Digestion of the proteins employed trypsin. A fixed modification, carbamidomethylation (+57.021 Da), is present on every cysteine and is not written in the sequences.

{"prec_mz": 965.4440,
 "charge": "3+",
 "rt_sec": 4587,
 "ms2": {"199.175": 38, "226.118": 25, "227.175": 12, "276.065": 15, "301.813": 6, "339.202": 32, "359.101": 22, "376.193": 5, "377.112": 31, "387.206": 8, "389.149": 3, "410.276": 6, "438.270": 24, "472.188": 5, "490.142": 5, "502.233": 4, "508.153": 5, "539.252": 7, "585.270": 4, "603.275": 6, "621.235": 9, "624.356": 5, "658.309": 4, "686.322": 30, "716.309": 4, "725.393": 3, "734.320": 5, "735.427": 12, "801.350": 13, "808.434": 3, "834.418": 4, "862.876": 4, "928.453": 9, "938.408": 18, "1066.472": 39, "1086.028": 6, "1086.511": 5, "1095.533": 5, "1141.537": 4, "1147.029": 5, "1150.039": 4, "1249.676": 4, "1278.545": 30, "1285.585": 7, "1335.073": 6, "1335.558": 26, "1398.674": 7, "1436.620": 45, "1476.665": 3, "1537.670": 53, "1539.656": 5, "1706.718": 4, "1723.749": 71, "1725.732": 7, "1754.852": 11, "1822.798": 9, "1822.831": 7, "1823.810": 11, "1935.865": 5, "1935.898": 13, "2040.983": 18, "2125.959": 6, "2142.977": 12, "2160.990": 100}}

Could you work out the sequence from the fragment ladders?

The precursor ion at m/z 965.4440 carries charge 3+, so its neutral mass is 2893.310 Da.

y ions: C-terminus first, starting mass water plus a proton (19.018):
y? 376.193: +357.175 = an open gap
y? 539.252: +163.059 = Y
y? 686.322: +147.070 = F
y? 801.350: +115.028 = D
y? 938.408: +137.058 = H
y? 1066.472: +128.064 = a gap consistent with Q, or A + G
y? 1278.545: +212.073 = a gap consistent with D + P
y? 1335.558: +57.013 = G
y? 1436.620: +101.062 = T
y? 1537.670: +101.050 = T
y? 1723.749: +186.079 = W
y? 1822.798: +99.049 = V
y? 1935.898: +113.100 = L/I
y? 2160.990: +225.092 = a gap consistent with P + Q
Subtract the last y ion from the whole peptide (MH+): 733.33 = an open gap

Stepping through the b ions from the N-terminus, beginning from a proton (1.007):
b2 227.175: +226.168 = possibly L/I + L/I
b3 387.206: +160.031 = C(+57.02)
b4 502.233: +115.027 = D
b5 603.275: +101.042 = T
b6 734.320: +131.045 = M

Partial sequence: {226.168}CDTM{225.092}LVWTTG{212.073}{128.064}HDFY{357.175}. I and L are not distinguished.

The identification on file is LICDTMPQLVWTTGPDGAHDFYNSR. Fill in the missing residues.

The gap of 226.168 is LI, calculated 226.168.
The gap of 225.092 is PQ, calculated 225.111.
The gap of 212.073 is PD, calculated 212.080.
The gap of 128.064 is GA, calculated 128.059.
The gap of 357.175 is NSR, calculated 357.176.
Peptide mass: 2893.316 Da (calculated).

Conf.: almost certain, 99%
Matched peaks: {"2160.990": "y19", "1723.749": "y15", "1537.670": "y14", "1436.620": "y13", "1066.472": "y9", "339.202": "PQL internal", "377.112": "CDT internal", "1278.545": "y11", "686.322": "y5", "1335.558": "y12", "226.118": "PQ internal", "438.270": "PQLV internal", "359.101": "CDT-18 internal", "938.408": "y7", "276.065": "CD internal", "801.350": "y6", "1935.898": "y17", "2142.977": "y19-18", "227.175": "b2", "1823.810": "y16 13C", "1822.798": "y16", "387.206": "b3", "539.252": "y4", "603.275": "b5", "508.153": "CDTM internal", "376.193": "y3", "734.320": "b6", "502.233": "b4", "585.270": "b5-18", "1706.718": "y15-17", "716.309": "b6-18", "389.149": "ICD internal", "725.393": "PQLVWT internal"}